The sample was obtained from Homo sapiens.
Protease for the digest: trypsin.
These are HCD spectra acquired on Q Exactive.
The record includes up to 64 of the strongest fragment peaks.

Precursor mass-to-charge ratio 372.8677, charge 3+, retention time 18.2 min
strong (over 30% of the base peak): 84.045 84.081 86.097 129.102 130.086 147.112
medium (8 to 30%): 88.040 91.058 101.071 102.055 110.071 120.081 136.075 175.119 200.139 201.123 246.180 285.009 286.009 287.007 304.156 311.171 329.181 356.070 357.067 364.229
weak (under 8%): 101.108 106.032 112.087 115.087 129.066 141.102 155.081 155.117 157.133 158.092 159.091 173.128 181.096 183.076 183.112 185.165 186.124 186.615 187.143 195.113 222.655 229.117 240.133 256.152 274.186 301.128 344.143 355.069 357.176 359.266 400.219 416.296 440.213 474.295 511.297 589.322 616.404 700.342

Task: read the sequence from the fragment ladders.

The precursor, m/z 372.8677 with charge state 3+, has neutral mass 1115.581 Da.

With water plus a proton (19.018) as the starting point, the y ladder from the C-terminus reads:
y1 147.112: +128.094 = K
y2 246.180: +99.068 = V
y3 359.266: +113.086 = L/I
y4 474.295: +115.029 = D
y5 589.322: +115.027 = D
Subtract the last y ion from the whole peptide (MH+): 527.27 = residues left unassigned

The b series goes from the N-terminus, and its starting value is a proton (1.007):
b2 200.139: +199.132 = possibly A + K
b3 329.181: +129.042 = E
b4 400.219: +71.038 = A

The complement of y 589.322 lies 128.05 from b 400.219: Q

The steps fix [199.132]EAQDDLVK, where a mass stands for residues that they leave open. Mass does not tell L from I, so L stands for either.

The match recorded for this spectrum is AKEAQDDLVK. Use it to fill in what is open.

199.132 = AK (calculated 199.132)
Total: 1115.582 Da calculated, 1115.581 Da from the precursor.

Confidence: firm
Interpreted peaks:
84.045 → imm(E-H2O)
84.081 → imm(K-NH3)
86.097 → imm(L/I)
88.040 → imm(D)
101.071 → imm(Q)
101.108 → imm(K)
102.055 → imm(E)
129.102 → y1-H2O
130.086 → y1-NH3
147.112 → y1
183.112 → b2-NH3
200.139 → b2
246.180 → y2
311.171 → b3-H2O
329.181 → b3
344.143 → internal-DDL
359.266 → y3
400.219 → b4
474.295 → y4
589.322 → y5
700.342 → y6-NH3